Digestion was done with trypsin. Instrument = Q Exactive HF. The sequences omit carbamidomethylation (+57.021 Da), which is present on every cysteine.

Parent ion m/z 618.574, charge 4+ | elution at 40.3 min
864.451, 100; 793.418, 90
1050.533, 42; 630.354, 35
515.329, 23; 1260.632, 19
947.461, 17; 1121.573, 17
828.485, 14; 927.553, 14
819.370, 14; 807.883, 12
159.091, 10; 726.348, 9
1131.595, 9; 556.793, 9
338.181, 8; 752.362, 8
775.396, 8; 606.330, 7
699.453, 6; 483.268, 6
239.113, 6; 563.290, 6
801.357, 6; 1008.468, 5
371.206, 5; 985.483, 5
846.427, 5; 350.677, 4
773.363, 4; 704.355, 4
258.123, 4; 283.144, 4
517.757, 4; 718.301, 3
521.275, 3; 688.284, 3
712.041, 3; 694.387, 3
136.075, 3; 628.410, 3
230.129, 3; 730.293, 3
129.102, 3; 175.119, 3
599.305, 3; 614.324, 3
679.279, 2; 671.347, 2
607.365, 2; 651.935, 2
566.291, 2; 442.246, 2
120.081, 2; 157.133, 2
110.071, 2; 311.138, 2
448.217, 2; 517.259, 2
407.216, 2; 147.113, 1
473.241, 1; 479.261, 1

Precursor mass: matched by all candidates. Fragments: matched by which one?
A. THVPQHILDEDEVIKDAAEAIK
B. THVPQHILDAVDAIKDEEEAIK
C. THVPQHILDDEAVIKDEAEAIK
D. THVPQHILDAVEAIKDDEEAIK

It is D, THVPQHILDAVEAIKDDEEAIK.

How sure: 99%
Peak identities: y11 at 1260.63 | y8 at 947.46 | y7 at 819.37 | y10 at 1131.60 | b10(2+) at 556.79 | b3 at 338.18 | b11(2+) at 606.33 | b2 at 239.11 | b5 at 563.29 | y7-18 at 801.36 | b6(2+) at 350.68 | y6 at 704.36 | b9(2+) at 521.28 | y19(3+) at 712.04 | y1-18 at 129.10 | parent-17(4+) at 614.32 | b18(3+) at 671.35 | y10(2+) at 566.29 | immonium H at 110.07 | b7(2+) at 407.22 | y1 at 147.11 | int. HILD at 479.26